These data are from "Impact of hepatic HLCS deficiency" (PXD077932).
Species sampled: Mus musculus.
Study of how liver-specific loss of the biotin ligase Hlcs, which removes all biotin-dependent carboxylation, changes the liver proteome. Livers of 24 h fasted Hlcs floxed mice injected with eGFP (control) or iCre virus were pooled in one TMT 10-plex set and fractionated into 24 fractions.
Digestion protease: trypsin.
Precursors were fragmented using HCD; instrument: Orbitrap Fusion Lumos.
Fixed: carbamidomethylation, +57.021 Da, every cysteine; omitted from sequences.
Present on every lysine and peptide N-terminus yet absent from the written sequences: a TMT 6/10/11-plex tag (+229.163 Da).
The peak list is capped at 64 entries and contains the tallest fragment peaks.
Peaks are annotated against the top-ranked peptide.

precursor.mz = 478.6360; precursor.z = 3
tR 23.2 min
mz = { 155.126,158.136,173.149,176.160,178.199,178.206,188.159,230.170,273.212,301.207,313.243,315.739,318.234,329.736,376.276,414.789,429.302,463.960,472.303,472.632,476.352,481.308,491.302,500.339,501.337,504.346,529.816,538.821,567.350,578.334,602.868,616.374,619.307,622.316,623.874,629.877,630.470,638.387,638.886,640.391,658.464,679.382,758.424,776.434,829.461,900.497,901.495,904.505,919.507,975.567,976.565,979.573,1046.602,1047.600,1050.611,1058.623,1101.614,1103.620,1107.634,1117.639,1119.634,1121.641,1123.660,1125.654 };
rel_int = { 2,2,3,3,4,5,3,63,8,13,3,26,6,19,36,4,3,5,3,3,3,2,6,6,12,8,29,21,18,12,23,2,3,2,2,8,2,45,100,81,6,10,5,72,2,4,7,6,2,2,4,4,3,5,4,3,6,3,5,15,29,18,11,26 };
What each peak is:
| m/z | ion |
|---|---|
| 376.276 | y1 +K |
| 491.302 | y2 +D |
| 578.334 | y3 +S |
| 679.382 | y4 +T |
| 776.434 | y5 +P |
| 567.350 | y6++ +K |
| 301.207 | b1 +A |
| 658.464 | b2 +K |
| 329.736 | b2++ |
| 472.303 | b5++ +PTS |
| 1058.623 | b6 +D |
| 529.816 | b6++ |
| 758.424 | y5-H2O |
| 273.212 | a1 |
| 630.470 | a2 |
| 472.632 | prec-H2O+++ |
| 230.170 | whole tag |
Match: AKPTSDK
Match confidence: 99%
Other contenders: none close
Elemental formula: C55[13C]12H115N12[15N]3O18 | Monoisotopic mass: 1432.8858 Da | Bonds covered: 6 of 6